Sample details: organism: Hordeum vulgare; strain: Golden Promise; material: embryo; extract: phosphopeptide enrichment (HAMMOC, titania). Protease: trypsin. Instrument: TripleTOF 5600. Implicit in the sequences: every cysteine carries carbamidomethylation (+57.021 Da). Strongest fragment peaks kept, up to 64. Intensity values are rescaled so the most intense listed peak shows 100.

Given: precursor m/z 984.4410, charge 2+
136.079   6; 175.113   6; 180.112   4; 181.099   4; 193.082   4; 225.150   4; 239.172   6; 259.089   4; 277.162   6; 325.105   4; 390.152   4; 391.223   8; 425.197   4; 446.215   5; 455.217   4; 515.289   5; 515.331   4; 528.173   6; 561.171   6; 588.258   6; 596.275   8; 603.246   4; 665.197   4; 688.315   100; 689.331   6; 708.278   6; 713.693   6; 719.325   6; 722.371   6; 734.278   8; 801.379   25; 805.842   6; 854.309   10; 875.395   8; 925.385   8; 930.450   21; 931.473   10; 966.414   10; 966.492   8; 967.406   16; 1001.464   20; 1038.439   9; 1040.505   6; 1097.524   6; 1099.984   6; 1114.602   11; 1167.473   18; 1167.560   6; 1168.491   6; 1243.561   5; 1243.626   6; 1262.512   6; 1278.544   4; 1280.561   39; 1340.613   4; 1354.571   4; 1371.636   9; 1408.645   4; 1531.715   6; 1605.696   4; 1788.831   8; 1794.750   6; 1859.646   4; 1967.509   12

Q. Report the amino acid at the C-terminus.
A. R = arginine.

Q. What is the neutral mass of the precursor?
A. The calculation (m/z − 1.00728) × 2 returns 1966.867 Da.

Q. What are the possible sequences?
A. LYCCQELAEIPQQCR
Reliability: 99%

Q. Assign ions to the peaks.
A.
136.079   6 [Y immonium]; 175.113   6 [unknown]; 180.112   4 [unknown]; 181.099   4 [unknown]; 193.082   4 [unknown]; 225.150   4 [unknown]; 239.172   6 [unknown]; 259.089   4 [unknown]; 277.162   6 [unknown]; 325.105   4 [unknown]; 390.152   4 [unknown]; 391.223   8 [unknown]; 425.197   4 [unknown]; 446.215   5 [unknown]; 455.217   4 [unknown]; 515.289   5 [unknown]; 515.331   4 [unknown]; 528.173   6 [unknown]; 561.171   6 [unknown]; 588.258   6 [unknown]; 596.275   8 [unknown]; 603.246   4 [unknown]; 665.197   4 [unknown]; 688.315   100 [y5]; 689.331   6 [unknown]; 708.278   6 [unknown]; 713.693   6 [unknown]; 719.325   6 [unknown]; 722.371   6 [unknown]; 734.278   8 [unknown]; 801.379   25 [unknown]; 805.842   6 [unknown]; 854.309   10 [b6]; 875.395   8 [unknown]; 925.385   8 [unknown]; 930.450   21 [y7]; 931.473   10 [unknown]; 966.414   10 [unknown]; 966.492   8 [unknown]; 967.406   16 [b7]; 1001.464   20 [y8]; 1038.439   9 [b8]; 1040.505   6 [unknown]; 1097.524   6 [y9-NH3]; 1099.984   6 [unknown]; 1114.602   11 [unknown]; 1167.473   18 [b9]; 1167.560   6 [unknown]; 1168.491   6 [unknown]; 1243.561   5 [unknown]; 1243.626   6 [y10]; 1262.512   6 [unknown]; 1278.544   4 [unknown]; 1280.561   39 [b10]; 1340.613   4 [unknown]; 1354.571   4 [unknown]; 1371.636   9 [unknown]; 1408.645   4 [unknown]; 1531.715   6 [y12]; 1605.696   4 [unknown]; 1788.831   8 [unknown]; 1794.750   6 [unknown]; 1859.646   4 [unknown]; 1967.509   12 [unknown]

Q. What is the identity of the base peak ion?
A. At m/z 688.315: y5, corresponding to the last 5 residues (PQQCR), charge 1+.